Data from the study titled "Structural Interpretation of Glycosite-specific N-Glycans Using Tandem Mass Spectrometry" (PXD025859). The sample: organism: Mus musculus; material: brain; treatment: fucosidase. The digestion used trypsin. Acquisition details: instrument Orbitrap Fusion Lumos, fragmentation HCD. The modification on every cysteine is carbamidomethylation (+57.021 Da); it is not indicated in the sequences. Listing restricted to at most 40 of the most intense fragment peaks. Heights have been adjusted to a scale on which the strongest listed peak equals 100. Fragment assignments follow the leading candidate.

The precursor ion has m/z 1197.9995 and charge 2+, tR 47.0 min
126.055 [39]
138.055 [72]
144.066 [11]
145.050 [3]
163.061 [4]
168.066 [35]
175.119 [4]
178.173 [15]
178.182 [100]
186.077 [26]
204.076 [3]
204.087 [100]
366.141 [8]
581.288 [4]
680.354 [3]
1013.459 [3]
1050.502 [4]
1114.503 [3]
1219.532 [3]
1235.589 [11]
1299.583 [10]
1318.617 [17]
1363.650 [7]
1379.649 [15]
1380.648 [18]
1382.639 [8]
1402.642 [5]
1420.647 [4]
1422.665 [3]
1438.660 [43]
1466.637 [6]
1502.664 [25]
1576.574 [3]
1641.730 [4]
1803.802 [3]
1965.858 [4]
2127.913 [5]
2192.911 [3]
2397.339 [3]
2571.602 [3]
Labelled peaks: 138.055 (HexNAc fragment oxonium); 144.066 (HexNAc fragment oxonium); 168.066 (HexNAc-2H2O oxonium); 175.119 (y1); 186.077 (HexNAc-H2O oxonium); 204.087 (HexNAc oxonium); 366.141 (HexHexNAc oxonium); 581.288 (y4); 680.354 (y5); 1013.459 (y8); 1050.502 (y9-CH4SO); 1114.503 (y9); 1299.583 (Y0); 1502.664 (Y1)
Best match: N(HexNAc3Hex3)ATGM(ox)EVGWYR, probability 90%
Formula: C98H151N19O48S
Calculated monoisotopic mass: 2393.9680 Da
Precursor error: +6.9 ppm
Share of listed intensity explained: 48%
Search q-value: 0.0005
Precursor neutral mass: 2393.984 Da